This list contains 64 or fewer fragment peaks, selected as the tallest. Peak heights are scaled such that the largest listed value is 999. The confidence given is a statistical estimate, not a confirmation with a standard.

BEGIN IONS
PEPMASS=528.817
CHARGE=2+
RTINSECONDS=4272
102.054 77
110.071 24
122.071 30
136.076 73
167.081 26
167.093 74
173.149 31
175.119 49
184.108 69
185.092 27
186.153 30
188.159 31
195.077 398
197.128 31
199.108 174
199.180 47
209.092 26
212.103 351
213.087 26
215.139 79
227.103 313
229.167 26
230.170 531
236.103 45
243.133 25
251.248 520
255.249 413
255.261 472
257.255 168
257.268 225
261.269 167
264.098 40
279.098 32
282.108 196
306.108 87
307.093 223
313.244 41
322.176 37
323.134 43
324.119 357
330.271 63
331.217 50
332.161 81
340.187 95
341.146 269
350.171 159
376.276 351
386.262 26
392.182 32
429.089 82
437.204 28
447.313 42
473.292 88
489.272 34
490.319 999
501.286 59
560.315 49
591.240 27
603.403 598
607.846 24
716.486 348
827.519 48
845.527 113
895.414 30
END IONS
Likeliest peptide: NPELINK(tmt)
Conf.: 98%
Formula: C44[13C]4H82N11[15N]O14; Monoisotopic mass: 1055.6178 Da; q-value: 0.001; Neutral mass: 1055.619 Da
Matched peaks:
immonium E: 102.05
a2: 184.11
b2-NH3: 195.08
internal PE-CO: 199.11
internal PE-H2O: 209.09
b2: 212.10
internal EL-CO: 215.14
internal PE: 227.10
cleaved tag: 230.17
internal EL: 243.13
internal PEL-H2O: 322.18
b3-H2O: 323.13
b3-NH3: 324.12
internal PEL: 340.19
b3: 341.15
y1: 376.28
b4-NH3: 437.20
y2-NH3: 473.29
y2: 490.32
y3: 603.40
y4: 716.49
y5-H2O: 827.52
y5: 845.53

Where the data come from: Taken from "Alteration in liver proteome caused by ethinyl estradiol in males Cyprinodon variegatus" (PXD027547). The specimen is from Cyprinodon variegatus. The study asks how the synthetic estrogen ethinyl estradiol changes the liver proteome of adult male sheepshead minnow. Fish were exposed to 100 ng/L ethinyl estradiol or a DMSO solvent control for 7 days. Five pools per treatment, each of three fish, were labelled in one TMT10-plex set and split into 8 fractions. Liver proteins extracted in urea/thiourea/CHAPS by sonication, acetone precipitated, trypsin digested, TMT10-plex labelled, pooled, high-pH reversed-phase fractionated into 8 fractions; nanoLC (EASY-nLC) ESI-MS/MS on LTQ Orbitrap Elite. Conditions of this sample: run type: fraction series; material: liver; sex: male; TMT mix: 5 ethinyl estradiol 100 ng/L pools and 5 solvent control (DMSO) pools; time: 7 days exposure. Enzymatic digestion was performed using trypsin. The peptides were measured on LTQ Orbitrap Elite.